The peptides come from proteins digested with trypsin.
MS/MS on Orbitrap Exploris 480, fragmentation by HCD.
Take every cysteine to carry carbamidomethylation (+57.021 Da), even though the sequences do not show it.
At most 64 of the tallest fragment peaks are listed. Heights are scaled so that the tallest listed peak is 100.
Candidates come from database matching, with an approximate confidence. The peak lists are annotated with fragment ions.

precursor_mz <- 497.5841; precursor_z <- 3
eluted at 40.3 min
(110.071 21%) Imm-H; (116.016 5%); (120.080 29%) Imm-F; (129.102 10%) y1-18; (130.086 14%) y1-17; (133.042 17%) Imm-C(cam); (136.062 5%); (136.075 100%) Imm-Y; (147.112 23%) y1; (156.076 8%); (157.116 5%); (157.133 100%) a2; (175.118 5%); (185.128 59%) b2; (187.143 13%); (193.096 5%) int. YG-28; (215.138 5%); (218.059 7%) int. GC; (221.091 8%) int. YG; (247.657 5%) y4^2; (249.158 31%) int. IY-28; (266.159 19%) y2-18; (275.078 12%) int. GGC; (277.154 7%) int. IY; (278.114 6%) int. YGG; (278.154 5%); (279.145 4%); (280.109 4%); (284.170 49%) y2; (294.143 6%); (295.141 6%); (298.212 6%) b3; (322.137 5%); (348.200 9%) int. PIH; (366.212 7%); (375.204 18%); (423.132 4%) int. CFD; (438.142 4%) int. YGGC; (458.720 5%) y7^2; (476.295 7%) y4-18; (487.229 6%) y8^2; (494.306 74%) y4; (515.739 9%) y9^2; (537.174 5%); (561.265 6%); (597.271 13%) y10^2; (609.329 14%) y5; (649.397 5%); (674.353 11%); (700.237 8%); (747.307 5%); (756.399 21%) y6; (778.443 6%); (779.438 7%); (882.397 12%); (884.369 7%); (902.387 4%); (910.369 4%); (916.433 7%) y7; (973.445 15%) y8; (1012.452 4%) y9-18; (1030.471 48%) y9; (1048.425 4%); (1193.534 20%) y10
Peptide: IAIYGGCFDPIHK, high, 99%
Mods: only the fixed ones; Calculated monoisotopic mass: 1489.7388 Da; Intensity explained: 81%; Bonds covered: 10 of 12; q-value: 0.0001; Observed mass: 1489.730 Da